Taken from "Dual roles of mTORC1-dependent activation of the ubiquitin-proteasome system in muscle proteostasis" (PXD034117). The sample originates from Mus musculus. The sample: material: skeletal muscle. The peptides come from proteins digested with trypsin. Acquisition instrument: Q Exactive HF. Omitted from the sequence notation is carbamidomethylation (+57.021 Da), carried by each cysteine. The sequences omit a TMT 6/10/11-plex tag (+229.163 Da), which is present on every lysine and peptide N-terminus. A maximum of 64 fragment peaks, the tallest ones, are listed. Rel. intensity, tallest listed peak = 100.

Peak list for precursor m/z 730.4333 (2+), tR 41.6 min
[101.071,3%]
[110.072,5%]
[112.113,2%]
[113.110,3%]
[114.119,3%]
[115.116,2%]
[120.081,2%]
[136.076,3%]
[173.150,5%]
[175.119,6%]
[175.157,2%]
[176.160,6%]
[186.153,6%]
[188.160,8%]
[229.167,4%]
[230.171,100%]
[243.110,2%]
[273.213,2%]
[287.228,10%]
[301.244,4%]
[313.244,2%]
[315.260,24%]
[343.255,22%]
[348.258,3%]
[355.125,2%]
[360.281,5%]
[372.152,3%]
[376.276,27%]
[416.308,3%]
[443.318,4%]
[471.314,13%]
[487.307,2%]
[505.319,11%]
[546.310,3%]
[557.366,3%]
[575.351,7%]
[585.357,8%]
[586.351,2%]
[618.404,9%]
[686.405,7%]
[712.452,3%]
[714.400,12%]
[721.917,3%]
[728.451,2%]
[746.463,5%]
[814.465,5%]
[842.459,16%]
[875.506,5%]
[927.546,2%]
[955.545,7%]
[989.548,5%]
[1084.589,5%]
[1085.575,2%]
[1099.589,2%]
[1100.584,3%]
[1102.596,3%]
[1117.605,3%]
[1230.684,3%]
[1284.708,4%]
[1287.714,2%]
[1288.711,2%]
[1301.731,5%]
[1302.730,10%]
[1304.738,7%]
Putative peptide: LQNEQLEK, 99%
Mods: only the fixed ones
Formula: C58[13C]8H112N14[15N]2O20
Calculated mass: 1458.8448 Da
Error: +5.0 ppm
Explained intensity: 69%
Cleavages seen: 7 of 7
From protein: Nucleoprotein TPR (Tpr, F6ZDS4)
Protein positions: 766-773
Protein's organism: Mus musculus
Order not fixed by the main ion series: none
Fragment assignments: 101.071 (Imm-Q) | 230.171 (cleaved tag) | 243.110 (int QN) | 315.260 (a1) | 343.255 (b1) | 372.152 (int QNE) | 376.276 (y1) | 443.318 (a2) | 471.314 (b2) | 487.307 (y2-18) | 505.319 (y2) | 557.366 (a3) | 585.357 (b3) | 618.404 (y3) | 686.405 (a4) | 714.400 (b4) | 721.917 (precursor-17^2) | 728.451 (y4-18) | 746.463 (y4) | 814.465 (a5) | 842.459 (b5) | 875.506 (y5) | 927.546 (a6) | 955.545 (b6) | 989.548 (y6) | 1084.589 (b7) | 1099.589 (y7-18) | 1100.584 (y7-17) | 1117.605 (y7)